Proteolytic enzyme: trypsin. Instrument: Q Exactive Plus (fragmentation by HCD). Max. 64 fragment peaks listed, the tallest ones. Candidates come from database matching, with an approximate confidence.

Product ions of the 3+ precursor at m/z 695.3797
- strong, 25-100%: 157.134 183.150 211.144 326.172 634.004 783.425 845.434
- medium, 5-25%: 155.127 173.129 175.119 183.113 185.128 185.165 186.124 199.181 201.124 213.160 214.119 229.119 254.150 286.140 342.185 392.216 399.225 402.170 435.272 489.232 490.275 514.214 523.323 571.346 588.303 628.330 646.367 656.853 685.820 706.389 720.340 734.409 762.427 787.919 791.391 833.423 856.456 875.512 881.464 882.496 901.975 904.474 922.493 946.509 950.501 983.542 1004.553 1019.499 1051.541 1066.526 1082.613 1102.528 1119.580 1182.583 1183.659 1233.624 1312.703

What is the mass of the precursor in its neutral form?
Neutral mass: 2083.117 Da; formula: (m/z − 1.00728) × 3.

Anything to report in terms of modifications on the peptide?
Yes. Present: a heavy SILAC label on K19.

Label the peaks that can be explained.
155.127 → y1
157.134 → a2
185.128 → b2
326.172 → PLD internal
392.216 → y7++
489.232 → PLDY internal
490.275 → y4
588.303 → PLDYV internal
634.004 → y17+++
646.367 → y6
656.853 → y12++
706.389 → y13++
783.425 → y7
787.919 → y14++
845.434 → y15++
882.496 → y8
901.975 → y16++
950.501 → y17++
983.542 → y9
1082.613 → y10
1183.659 → y11
1312.703 → y12

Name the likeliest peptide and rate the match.
AIPLDYVETVTVHGVTAYK[Label:13C(6)15N(2)] (high)